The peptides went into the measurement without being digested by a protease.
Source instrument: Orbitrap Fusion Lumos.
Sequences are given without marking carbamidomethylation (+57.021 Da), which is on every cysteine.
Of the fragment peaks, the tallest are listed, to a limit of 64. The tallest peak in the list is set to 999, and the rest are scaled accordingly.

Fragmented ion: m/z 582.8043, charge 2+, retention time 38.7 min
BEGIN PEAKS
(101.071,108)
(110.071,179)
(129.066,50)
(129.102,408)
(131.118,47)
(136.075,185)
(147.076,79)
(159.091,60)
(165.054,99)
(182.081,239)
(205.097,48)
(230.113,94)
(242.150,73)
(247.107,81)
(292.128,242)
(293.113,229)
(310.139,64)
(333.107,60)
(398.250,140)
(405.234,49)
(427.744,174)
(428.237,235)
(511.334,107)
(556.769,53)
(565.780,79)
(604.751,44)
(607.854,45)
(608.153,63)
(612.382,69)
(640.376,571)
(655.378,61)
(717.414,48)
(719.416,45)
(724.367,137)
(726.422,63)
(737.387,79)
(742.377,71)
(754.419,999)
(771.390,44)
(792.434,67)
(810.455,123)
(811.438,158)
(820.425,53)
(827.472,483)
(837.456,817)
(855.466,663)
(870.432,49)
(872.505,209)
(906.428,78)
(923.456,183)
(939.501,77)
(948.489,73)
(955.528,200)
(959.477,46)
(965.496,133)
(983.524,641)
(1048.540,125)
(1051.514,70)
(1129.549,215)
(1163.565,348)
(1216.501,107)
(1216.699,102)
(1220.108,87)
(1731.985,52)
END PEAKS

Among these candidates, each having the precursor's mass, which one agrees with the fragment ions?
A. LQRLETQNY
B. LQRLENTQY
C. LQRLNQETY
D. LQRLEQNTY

Select B (LQRLENTQY). Matched b and y ion counts: 8 for A, 12 for B, 7 for C and 8 for D.

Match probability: 99%
Assigned peaks:
  101.071 imm(Q)
  136.075 imm(Y)
  182.081 y1
  230.113 internal TQ
  242.150 b2
  292.128 y2-H2O
  293.113 y2-NH3
  310.139 y2
  398.250 b3
  428.237 b7^2
  511.334 b4
  612.382 a5
  640.376 b5
  726.422 a6
  737.387 b6-NH3
  754.419 b6
  827.472 a7
  837.456 b7-H2O
  855.466 b7
  906.428 y7-NH3
  923.456 y7
  955.528 a8
  983.524 b8
  1051.514 y8